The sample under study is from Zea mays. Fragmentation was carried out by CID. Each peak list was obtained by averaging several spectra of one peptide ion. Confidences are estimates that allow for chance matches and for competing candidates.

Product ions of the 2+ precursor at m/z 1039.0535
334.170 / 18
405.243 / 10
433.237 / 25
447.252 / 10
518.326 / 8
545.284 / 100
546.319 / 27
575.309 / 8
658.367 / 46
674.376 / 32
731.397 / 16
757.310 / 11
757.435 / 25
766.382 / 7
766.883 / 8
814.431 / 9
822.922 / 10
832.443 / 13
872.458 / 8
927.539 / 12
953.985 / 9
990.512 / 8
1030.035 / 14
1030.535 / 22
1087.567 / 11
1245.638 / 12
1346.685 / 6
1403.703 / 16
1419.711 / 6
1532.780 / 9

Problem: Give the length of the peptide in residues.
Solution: Number of residues: 20.

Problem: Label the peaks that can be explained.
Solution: y5 = 545.28; y6 = 658.37; y7 = 757.44; y9 = 927.54; y10 = 1087.57; y12 = 1245.64; y13 = 1346.69; y14 = 1403.70; y15++ = 766.38; y16++ = 822.92; y17++ = 872.46; y18++ = 953.99; b3 = 334.17; b4 = 433.24; b5 = 546.32; b6 = 674.38; b7 = 731.40; b8 = 832.44; b10 = 990.51; b14 = 1419.71; b15 = 1532.78; b8-H2O = 814.43; a4 = 405.24; a5 = 518.33; p-H2O++ = 1030.04; p-NH3++ = 1030.54; internal AYVL = 447.25; y15++ 13C = 766.88

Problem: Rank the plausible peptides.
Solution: VAYVLQGTGTC[Carbamidomethyl]GIVLPEATK
Certainty: near certain
Other candidates: -

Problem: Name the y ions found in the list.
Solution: y5, y6, y7, y9, y10, y12, y13, y14, y15, y16, y17 and y18.

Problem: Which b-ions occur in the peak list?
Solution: b3, b4, b5, b6, b7, b8, b10, b14 and b15.